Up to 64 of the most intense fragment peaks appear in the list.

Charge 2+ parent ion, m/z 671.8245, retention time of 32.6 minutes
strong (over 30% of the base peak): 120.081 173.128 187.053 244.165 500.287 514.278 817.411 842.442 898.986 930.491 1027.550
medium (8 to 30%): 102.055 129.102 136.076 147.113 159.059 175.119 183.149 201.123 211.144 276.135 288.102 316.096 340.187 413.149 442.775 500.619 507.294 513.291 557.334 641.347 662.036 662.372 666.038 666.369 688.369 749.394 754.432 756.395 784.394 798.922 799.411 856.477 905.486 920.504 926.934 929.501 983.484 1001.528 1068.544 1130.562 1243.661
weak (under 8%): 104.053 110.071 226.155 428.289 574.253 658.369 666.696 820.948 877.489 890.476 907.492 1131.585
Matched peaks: imm. E = 102.055, imm. M = 104.053, y1-H2O = 129.102, y1 = 147.113, a2 = 159.059, b2 = 187.053, y2-H2O = 226.155, y2 = 244.165, a3 = 288.102, b3 = 316.096, internal EPL = 340.187, b4 = 413.149, y4 = 428.289, y9++ = 514.278, y5 = 557.334, y6 = 688.369, y7 = 817.411, y8 = 930.491, y9 = 1027.550
ID: (+26)-CGEPLEMEALPK
Estimated confidence: strong
Modified residues: an acetaldehyde adduct on the N-terminus
Matched intensity: 42%
Cleavages seen: 9 of 11
Protein match: Methylmalonyl-CoA mutase (Amuc_1984, B2UNS9)
Residues the ladder does not order: C1-G2, A9-L10

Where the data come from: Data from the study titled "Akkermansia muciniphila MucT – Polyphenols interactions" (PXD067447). Sample from Akkermansia muciniphila ATCC BAA-835. Conditions of this sample: strain: MucT (ATCC BAA-835); material: cells; medium: basal medium; treatment: vehicle control; time: 21 h. Protein digestion was performed with trypsin. Tandem mass spectra were obtained on Orbitrap Exploris 480 by means of HCD fragmentation.